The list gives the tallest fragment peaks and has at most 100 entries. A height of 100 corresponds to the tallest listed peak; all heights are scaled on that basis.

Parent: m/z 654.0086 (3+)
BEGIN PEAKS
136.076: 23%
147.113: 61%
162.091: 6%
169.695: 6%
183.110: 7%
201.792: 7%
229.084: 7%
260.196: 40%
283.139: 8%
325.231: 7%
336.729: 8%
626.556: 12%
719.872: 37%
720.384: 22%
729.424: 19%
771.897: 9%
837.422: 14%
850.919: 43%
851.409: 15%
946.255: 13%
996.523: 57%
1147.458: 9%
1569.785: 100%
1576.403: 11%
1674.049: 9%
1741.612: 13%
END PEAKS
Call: RQRLEPTDANLGSMMLK
Confidence: strong, 90%
Precursor error: +0.5 ppm
Explained intensity: 60%
Taxon: Nitrososphaera viennensis
Measured neutral mass: 1959.004 Da
Marked peaks: 147.113 (y1), 260.196 (y2), 719.872 (b13^2), 850.919 (b15^2), 996.523 (b8), 1569.785 (b14)

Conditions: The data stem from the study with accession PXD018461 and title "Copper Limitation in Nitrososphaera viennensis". The sample is from Nitrososphaera viennensis EN76. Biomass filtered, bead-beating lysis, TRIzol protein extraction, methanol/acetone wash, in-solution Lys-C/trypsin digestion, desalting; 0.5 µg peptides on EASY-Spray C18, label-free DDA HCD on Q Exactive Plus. The digesting enzyme was trypsin. Measurements were performed with Q Exactive Plus as the instrument. Fragments with a clear isotope pattern were recalculated as singly charged ions.